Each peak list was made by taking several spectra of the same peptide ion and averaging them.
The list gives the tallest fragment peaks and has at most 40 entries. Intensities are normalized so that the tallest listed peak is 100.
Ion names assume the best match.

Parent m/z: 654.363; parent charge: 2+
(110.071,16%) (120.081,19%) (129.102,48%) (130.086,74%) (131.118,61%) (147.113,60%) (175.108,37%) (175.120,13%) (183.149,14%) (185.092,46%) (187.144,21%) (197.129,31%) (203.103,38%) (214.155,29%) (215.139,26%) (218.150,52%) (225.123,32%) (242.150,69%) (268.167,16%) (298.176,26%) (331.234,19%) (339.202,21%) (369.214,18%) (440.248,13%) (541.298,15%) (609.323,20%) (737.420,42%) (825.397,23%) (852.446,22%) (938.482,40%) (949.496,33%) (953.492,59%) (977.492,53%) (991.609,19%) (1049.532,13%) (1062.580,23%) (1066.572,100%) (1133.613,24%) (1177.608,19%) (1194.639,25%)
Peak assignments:
- 129.102: y1-18
- 130.086: y1-17
- 147.113: y1
- 187.144: int LT-28
- 197.129: int LT-18
- 214.155: a2
- 215.139: int LT
- 218.150: y2
- 225.123: b2-17
- 242.150: b2
- 331.234: y3
- 369.214: y7(2+)
- 737.420: y7
- 852.446: y8
- 949.496: a9
- 953.492: y9
- 977.492: b9
- 1066.572: y10
- 1177.608: y11-17
- 1194.639: y11
Possible sequences:
1. IQLTDAIAELAK plus a sodium ion in place of a proton (+21.982 Da), site not determined | very strong, 99%
Protein match: UTP--glucose-1-phosphate uridylyltransferase (galF, P0AAB6)
Protein's organism: Escherichia coli

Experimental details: The sample was obtained from Escherichia coli. Peptides were fragmented with HCD.